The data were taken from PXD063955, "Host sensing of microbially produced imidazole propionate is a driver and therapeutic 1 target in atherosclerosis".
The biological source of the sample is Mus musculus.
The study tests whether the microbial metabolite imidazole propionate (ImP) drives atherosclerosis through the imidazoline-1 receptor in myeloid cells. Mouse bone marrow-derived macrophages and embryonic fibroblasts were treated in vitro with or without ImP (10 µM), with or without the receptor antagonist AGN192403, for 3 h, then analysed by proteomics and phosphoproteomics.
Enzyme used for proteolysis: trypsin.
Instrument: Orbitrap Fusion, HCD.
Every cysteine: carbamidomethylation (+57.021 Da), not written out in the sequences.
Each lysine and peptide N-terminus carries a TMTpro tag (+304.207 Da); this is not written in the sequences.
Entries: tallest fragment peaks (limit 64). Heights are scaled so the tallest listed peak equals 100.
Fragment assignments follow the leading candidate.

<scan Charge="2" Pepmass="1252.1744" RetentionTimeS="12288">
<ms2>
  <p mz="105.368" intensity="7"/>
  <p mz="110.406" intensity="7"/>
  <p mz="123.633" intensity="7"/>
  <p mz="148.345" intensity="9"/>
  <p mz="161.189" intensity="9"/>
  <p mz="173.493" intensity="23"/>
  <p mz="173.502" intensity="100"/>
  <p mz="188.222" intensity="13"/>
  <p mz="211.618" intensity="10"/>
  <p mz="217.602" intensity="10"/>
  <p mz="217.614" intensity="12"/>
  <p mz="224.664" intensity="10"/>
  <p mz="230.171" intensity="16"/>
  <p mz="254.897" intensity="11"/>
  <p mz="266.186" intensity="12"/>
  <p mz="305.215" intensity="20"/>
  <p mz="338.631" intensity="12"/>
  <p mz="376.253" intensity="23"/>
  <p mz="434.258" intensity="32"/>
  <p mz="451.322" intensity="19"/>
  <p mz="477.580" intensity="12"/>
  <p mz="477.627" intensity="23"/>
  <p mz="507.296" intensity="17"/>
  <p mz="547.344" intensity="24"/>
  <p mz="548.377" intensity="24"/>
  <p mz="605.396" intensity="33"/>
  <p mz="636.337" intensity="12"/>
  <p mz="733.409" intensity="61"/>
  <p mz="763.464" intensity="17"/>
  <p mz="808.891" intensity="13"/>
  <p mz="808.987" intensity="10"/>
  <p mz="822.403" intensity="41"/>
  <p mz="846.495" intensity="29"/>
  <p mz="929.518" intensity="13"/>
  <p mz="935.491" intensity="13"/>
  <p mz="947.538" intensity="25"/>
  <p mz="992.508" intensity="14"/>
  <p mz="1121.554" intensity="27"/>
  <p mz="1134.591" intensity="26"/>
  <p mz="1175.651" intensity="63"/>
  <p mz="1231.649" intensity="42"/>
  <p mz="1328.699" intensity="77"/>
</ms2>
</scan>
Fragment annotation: 451.322 (y1), 548.377 (y2), 605.396 (y3), 763.464 (y5), 1134.591 (y8), 1231.649 (y9), 1328.699 (y10), 434.258 (b1), 547.344 (b2), 733.409 (b4), 846.495 (b5), 947.538 (b6), 1175.651 (b8), 305.215 (tag ion)
Candidate: ELADITLDPPPNCSAGPK - very strong, 99%
Mods: only the fixed ones
Calculated monoisotopic mass: 2502.3285 Da
Share of listed intensity explained: 50%
Bonds covered: 12 of 17
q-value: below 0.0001